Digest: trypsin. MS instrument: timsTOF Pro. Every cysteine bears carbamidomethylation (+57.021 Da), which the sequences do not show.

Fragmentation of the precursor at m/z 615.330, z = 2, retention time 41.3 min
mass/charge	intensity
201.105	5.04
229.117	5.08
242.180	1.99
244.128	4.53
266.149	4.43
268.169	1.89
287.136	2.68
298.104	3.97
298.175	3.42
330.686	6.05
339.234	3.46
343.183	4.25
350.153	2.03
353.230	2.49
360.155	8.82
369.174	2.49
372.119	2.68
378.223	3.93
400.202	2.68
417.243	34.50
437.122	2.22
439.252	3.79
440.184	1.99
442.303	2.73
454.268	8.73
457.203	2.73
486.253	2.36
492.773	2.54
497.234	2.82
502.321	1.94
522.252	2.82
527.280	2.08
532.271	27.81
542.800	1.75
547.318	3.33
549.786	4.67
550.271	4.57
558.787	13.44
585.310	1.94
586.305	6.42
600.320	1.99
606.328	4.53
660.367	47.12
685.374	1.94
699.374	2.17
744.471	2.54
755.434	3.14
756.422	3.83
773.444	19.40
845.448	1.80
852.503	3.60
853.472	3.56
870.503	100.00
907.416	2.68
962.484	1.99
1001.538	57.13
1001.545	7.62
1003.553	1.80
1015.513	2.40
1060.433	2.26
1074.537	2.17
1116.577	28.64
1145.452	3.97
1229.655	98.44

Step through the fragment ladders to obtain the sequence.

The 2+ precursor ion, m/z 615.330, has neutral mass 1228.645 Da.

The y-ion series, read from the C-terminus, with a start of 19.018 (water plus a proton):
y 417.243: +398.225 = a stretch of undetermined residues
y 532.271: +115.028 = D
y 660.367: +128.096 = K
y 773.444: +113.077 = L/I
y 870.503: +97.059 = P
y 1001.545: +131.042 = M
y 1116.577: +115.032 = D
Going from the last y ion to the whole peptide (MH+): 113.08 = L/I

In the b series, reading runs from the N-terminus and begins at a proton (1.007):
b2 229.117: +228.110 = a mass that would fit D + L/I, or E + V, or M + P
b3 360.155: +131.038 = M
b4 457.203: +97.048 = P

Partial sequence: LDMPLKD{398.225}. Read L as L or I.

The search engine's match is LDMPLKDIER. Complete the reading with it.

- IER: calculated 398.228, observed 398.225
Whole peptide: calculated 1228.649 Da, measured 1228.645.

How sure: near certain
Matched peaks:
m/z 229.117: b2
m/z 244.128: int. KD
m/z 287.136: y2-NH3
m/z 330.686: y5^2
m/z 360.155: b3
m/z 378.223: y6-H2O^2
m/z 417.243: y3
m/z 457.203: b4
m/z 486.253: int. KDIE
m/z 532.271: y4
m/z 549.786: y9-H2O^2
m/z 550.271: y9-NH3^2
m/z 558.787: y9^2
m/z 606.328: prec-H2O^2
m/z 660.367: y5
m/z 755.434: y6-H2O
m/z 756.422: y6-NH3
m/z 773.444: y6
m/z 852.503: y7-H2O
m/z 853.472: y7-NH3
m/z 870.503: y7
m/z 1001.545: y8
m/z 1116.577: y9
m/z 1229.655: prec